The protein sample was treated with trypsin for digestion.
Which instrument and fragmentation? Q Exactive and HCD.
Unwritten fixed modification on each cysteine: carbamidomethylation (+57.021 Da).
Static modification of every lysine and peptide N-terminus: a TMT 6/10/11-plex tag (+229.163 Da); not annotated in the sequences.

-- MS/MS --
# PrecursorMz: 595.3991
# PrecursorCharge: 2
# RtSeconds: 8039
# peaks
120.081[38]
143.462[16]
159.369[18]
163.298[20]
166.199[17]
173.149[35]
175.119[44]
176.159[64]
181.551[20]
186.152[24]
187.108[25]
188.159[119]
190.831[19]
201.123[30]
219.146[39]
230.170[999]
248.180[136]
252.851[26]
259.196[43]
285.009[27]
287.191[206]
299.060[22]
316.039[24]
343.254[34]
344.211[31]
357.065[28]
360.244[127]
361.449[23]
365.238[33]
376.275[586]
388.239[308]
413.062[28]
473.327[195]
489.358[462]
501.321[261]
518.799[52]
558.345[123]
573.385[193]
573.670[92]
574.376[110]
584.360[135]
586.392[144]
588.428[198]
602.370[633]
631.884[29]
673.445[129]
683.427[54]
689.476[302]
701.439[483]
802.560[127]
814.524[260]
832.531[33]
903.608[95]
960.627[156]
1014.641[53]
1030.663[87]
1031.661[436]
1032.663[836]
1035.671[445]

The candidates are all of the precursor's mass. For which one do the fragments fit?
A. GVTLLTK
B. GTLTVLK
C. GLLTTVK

Choose B, GTLTVLK.

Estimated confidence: very strong, 99%
Interpreted peaks: 201.123 (TV internal); 230.170 (intact tag); 259.196 (a1); 287.191 (b1); 360.244 (a2); 376.275 (y1); 388.239 (b2); 473.327 (a3); 489.358 (y2); 501.321 (b3); 574.376 (a4); 584.360 (b4-H2O); 586.392 (parent-H2O^2); 588.428 (y3); 602.370 (b4); 673.445 (a5); 683.427 (b5-H2O); 689.476 (y4); 701.439 (b5); 802.560 (y5); 814.524 (b6); 903.608 (y6)